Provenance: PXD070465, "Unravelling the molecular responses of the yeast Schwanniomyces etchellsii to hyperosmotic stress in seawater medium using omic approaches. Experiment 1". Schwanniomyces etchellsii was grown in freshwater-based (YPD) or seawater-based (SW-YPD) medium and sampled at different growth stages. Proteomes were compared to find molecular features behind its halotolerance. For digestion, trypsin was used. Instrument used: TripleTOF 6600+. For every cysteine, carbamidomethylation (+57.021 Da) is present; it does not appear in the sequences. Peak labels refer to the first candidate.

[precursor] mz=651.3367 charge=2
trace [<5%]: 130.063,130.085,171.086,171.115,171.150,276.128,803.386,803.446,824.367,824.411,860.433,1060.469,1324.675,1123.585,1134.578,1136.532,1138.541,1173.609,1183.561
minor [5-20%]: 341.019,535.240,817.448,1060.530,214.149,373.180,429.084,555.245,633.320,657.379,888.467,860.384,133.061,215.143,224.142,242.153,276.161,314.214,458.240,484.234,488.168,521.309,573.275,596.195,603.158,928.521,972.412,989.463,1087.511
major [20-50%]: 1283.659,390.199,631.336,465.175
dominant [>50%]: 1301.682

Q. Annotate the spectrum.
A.
390.199	y3+
631.336	y5+
817.448	y7+
1060.530	y9+
1173.609	y10+
242.153	b2+
130.085	y1-NH3+
224.142	b2-H2O+
555.245	b5-NH3+
1138.541	b10-NH3+
1301.682	p+

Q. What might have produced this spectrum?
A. QIDQSVLQNEK - confident, 99%

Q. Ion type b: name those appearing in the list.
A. b2.

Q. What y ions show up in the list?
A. y3, y5, y7, y9 and y10.

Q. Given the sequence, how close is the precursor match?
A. Since the calculated m/z is 651.3384, the error works out to -2.6 ppm.